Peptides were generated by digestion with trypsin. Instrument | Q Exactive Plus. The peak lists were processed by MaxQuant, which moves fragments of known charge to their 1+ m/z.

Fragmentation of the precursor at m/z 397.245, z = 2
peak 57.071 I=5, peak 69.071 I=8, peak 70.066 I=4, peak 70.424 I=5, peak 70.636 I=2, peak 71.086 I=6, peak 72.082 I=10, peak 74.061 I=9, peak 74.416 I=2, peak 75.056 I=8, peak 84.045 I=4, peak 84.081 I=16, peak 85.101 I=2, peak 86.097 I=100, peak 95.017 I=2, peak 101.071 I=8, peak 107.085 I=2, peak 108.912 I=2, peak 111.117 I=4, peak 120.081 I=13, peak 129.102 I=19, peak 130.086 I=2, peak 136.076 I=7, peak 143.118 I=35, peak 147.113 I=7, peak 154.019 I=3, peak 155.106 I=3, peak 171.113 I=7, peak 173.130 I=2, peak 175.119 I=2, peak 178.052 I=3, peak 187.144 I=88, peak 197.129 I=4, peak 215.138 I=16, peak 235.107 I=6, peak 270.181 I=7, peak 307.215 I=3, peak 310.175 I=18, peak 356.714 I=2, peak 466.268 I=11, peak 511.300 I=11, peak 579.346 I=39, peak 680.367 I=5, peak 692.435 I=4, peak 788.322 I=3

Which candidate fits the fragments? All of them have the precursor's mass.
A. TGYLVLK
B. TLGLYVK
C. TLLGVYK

TLLGVYK, candidate C.

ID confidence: confident, 99%
Peaks accounted for: 72.082 imm. V; 74.061 a1; 84.081 imm. K-NH3; 86.097 imm. L/I; 129.102 y1-H2O; 130.086 y1-NH3; 136.076 imm. Y; 143.118 internal LG-CO; 147.113 y1; 171.113 internal LG; 187.144 a2; 197.129 b2-H2O; 215.138 b2; 270.181 internal LGV; 310.175 y2; 466.268 y4; 579.346 y5; 692.435 y6